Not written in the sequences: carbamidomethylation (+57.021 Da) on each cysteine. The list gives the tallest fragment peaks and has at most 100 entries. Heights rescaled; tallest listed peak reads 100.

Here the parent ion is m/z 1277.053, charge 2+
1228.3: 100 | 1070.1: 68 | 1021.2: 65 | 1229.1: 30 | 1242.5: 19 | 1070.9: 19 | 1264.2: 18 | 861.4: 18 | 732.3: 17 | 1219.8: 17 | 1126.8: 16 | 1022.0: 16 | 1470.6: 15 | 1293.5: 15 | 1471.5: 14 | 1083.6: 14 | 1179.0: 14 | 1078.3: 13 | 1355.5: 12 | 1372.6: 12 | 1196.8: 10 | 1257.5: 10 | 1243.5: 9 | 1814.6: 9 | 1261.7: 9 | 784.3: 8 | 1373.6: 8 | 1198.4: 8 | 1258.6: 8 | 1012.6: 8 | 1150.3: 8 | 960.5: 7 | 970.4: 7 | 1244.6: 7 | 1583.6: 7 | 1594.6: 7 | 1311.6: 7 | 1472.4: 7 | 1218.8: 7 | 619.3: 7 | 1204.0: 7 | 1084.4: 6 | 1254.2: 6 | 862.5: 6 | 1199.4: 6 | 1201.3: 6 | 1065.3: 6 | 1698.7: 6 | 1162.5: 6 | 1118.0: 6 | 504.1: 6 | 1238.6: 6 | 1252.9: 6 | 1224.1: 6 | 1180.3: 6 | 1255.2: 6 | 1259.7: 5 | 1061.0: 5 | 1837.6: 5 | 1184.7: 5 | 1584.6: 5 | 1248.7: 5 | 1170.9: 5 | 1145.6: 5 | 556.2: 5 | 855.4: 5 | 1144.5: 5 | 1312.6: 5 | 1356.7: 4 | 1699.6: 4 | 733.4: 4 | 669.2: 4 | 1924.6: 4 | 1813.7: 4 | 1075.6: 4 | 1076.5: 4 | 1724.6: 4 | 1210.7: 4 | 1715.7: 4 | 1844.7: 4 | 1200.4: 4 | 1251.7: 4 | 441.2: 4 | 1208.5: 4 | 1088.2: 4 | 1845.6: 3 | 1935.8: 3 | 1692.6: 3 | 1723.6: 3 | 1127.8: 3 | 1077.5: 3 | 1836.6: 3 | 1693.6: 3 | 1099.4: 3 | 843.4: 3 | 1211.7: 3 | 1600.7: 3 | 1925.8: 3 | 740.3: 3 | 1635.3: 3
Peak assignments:
- y4, 504.1
- y5 +D, 619.3
- y6 +L, 732.3
- y7 +E, 861.4
- y8 +V, 960.5
- y9 +D, 1075.6
- y10 +S[Phospho], 1242.5
- y11 +L, 1355.5
- y12 +D, 1470.6
- y13 +I, 1583.6
- y14 +D, 1698.7
- y15 +D, 1813.7
- y18++ +PVE, 1070.1
- y19++ +L, 1126.8
- y21++ +GE, 1219.8
- b7, 740.3
- b8 +D, 855.4
- b9 +D, 970.4
- b10 +I, 1083.6
- b11 +D, 1198.4
- b12 +L, 1311.6
- b15 +S[Phospho]DV, 1692.6
- y7-H2O, 843.4
- y10-H3PO4, 1144.5
- y11-H3PO4, 1257.5
- y12-H3PO4, 1372.6
- y14-H3PO4, 1600.7
- y15-H3PO4, 1715.7
- y16-H3PO4, 1844.7
- b12-H2O, 1293.5
- b15-H3PO4, 1594.6
- b16-H3PO4, 1723.6
- y17++ or y18-H3PO4++, 1021.2
- precursor-H3PO4++, 1228.3
- y6 isotope, 733.4
- y7 isotope, 862.5
- b10 isotope, 1084.4
- b11 isotope, 1199.4
- y10 isotope, 1243.5
- y11-H3PO4 isotope, 1258.6
- b12 isotope, 1312.6
- y11 isotope, 1356.7
- y12-H3PO4 isotope, 1373.6
- y12 isotope, 1471.5
- y13 isotope, 1584.6
- b15 isotope, 1693.6
- y14 isotope, 1699.6
- b16-H3PO4 isotope, 1724.6
- y16-H3PO4 isotope, 1845.6
Call: DGELPVEDDIDLS[Phospho]DVELDDLEK, probability 0.99
PTMs: phosphorylation on S13
Molecular formula: C104H166N23O49P
Monoisotopic mass: 2552.0942 Da
Matched intensity: 63%
Bond coverage: 15 of 21
From protein: Protein disulfide-isomerase A6 (Pdia6, Q922R8)
Residues: 416-437
Stretches of unproven order: G2-E3, P5-E7, D19-K22

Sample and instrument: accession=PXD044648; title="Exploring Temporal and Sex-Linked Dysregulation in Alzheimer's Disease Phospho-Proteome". The specimen is from Mus musculus. Sample conditions: material: hippocampus; time: 9 months of age; extract: TiO2-enriched phosphopeptides. The proteins had been digested by trypsin. For these measurements the instrument was LTQ Orbitrap Elite and fragmentation was done by CID. Fragment m/z values are accurate only to about 0.5.